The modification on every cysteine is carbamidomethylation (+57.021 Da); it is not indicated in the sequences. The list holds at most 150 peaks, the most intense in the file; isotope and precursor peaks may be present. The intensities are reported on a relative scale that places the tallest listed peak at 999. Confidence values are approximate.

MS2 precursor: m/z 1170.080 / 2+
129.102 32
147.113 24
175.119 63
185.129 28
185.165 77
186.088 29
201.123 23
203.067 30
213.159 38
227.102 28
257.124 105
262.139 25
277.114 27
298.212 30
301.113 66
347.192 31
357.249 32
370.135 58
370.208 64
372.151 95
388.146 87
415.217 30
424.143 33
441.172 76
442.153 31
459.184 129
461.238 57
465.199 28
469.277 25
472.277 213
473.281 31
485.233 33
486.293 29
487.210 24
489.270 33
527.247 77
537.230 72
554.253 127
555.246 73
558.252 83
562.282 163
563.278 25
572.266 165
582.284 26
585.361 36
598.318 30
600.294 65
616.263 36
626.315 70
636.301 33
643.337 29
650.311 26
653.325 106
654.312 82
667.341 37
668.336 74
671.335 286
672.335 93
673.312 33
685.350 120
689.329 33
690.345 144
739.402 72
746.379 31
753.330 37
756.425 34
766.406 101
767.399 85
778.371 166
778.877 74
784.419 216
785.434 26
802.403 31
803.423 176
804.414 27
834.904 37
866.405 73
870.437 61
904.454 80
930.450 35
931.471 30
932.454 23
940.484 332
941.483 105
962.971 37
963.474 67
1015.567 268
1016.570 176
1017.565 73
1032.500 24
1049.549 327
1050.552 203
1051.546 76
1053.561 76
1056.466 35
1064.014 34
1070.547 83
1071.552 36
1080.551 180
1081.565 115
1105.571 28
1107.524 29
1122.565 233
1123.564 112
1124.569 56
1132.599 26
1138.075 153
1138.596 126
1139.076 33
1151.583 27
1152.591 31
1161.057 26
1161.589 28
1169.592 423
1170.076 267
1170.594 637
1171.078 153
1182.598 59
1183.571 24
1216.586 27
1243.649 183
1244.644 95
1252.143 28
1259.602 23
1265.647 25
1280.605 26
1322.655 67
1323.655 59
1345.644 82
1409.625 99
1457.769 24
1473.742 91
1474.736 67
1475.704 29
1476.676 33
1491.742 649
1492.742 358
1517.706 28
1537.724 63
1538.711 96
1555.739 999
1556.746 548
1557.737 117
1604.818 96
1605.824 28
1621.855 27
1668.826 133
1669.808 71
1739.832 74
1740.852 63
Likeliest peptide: LVSDGQALPEM[+15.9949]EIHLQTNAEK - 0.99
Bond coverage: 15 of 20 | Protein match: Heat shock protein 75 kDa, mitochondrial (TRAP1, Q12931) | Residues: 131-151 | Taxon: Homo sapiens | Order not fixed by the main ion series: L1-V2, S3-D4, G5-Q6, P9-M11
Annotation: 1555.739 is y13, 1491.742 is y13-CH4SO, 1556.746 is y13 M+1, 1492.742 is y13-CH4SO M+1, 940.484 is y8, 671.335 is b7, 1170.076 is precursor 2+, 784.419 is b8, 803.423 is y7, 778.371 is y13 2+, 562.282 is y5, 1138.075 is precursor-CH4SO 2+, 690.345 is y6, 1668.826 is y14, 1557.737 is y13 M+2, 653.325 is b7-H2O, 257.124 is int(GQA), 941.483 is y8 M+1, 766.406 is b8-H2O, 1604.818 is y14-CH4SO, 1538.711 is y13-NH3, 372.151 is int(DGQA), 672.335 is b7 M+1, 388.146 is int(SDGQ), 767.399 is b8-NH3, 654.312 is b7-NH3, 185.165 is a2, 1053.561 is y9, 778.877 is y13 2+ M+1, 963.474 is y17 2+ M+1, 301.113 is int(DGQ), 600.294 is b6, 370.208 is int(GQAL), 1537.724 is y13-H2O, 870.437 is y15 2+, 1182.598 is y10, 461.238 is y4, 213.159 is b2, 962.971 is y17 2+, 834.904 is y14 2+, 616.263 is int(PEM[+15.9949]EI), 756.425 is a8, 1064.014 is y19 2+, 673.312 is y6-NH3, 129.102 is y1-H2O, 347.192 is y3, 203.067 is int(SD), 415.217 is b4, 186.088 is int(GQ), 643.337 is a7, 1605.824 is y14-CH4SO M+1, 227.102 is int(PE), 185.129 is int(AL), 1161.057 is precursor-H2O 2+, 582.284 is b6-H2O, 1265.647 is y11-CH4SO, 147.113 is y1, 1032.500 is b19 2+

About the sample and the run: The sample material stems from Homo sapiens. Sample conditions: run type: fraction series; strain: HEK293; material: cells; dose: 250 µg peptide; fraction: 02. Peptides were generated by digestion with trypsin. Fragmentation type: HCD.